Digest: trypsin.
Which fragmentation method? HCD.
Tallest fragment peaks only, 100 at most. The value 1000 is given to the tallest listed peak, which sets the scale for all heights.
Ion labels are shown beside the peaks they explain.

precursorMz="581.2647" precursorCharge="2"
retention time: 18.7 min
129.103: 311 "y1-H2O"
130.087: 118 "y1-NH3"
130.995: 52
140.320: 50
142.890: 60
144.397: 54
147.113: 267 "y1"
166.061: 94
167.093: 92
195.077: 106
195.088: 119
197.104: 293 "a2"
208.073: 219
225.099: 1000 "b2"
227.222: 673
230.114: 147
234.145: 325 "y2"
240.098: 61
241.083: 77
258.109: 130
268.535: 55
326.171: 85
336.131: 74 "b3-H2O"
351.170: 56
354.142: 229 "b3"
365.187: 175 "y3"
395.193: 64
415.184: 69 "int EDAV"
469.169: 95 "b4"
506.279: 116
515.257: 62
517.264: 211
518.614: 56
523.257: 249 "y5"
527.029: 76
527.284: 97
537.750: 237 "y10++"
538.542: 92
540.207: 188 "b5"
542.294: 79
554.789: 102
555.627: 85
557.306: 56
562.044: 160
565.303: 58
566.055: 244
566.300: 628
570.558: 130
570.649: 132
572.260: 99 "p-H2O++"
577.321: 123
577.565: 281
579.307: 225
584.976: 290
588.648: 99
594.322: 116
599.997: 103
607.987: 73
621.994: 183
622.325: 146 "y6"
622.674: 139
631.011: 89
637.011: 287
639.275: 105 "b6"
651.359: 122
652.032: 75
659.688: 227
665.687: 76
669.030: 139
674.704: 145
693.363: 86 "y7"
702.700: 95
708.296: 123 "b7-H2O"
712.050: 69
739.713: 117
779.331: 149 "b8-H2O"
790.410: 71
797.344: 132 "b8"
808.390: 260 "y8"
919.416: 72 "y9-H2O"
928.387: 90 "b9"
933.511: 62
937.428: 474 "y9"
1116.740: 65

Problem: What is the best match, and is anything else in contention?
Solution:
#1 SHEDAVSAMSK (0.99)

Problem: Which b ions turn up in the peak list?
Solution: b2, b3, b4, b5, b6, b8 and b9.